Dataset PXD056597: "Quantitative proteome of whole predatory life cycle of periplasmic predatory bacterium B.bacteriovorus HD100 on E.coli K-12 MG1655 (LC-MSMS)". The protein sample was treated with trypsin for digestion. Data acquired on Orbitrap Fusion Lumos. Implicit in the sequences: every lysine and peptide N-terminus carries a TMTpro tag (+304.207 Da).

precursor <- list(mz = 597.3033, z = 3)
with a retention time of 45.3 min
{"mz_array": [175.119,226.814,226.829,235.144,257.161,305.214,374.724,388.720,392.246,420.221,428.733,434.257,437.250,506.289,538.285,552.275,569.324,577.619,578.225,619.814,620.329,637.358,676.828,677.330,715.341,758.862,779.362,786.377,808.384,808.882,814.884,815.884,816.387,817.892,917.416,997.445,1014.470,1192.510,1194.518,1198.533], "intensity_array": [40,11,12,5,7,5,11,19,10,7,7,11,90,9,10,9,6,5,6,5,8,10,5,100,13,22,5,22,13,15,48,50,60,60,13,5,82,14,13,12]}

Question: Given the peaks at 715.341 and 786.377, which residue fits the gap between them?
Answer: The spacing of 71.036 matches alanine (A), whose residue mass is 71.037.

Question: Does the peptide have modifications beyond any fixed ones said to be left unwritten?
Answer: Negative.

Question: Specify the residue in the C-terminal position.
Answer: Arginine, i.e. R.

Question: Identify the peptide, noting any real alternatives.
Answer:
1) SNNRPMAYDYVR | secure, 99%

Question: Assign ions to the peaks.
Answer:
| m/z | ion |
|---|---|
| 175.119 | y1 |
| 257.161 | y2-NH3 |
| 305.214 | whole tag |
| 388.720 | b4^2+ |
| 392.246 | b1 |
| 420.221 | y3-NH3 |
| 428.733 | b5-NH3^2+ |
| 437.250 | y3 |
| 506.289 | b2 |
| 538.285 | b7^2+ |
| 552.275 | y4 |
| 578.225 | int(PMAYD) |
| 619.814 | b8^2+ |
| 620.329 | b3 |
| 677.330 | b9^2+ |
| 715.341 | y5 |
| 758.862 | b10^2+ |
| 786.377 | y6 |
| 917.416 | y7 |
| 997.445 | y8-NH3 |
| 1014.470 | y8 |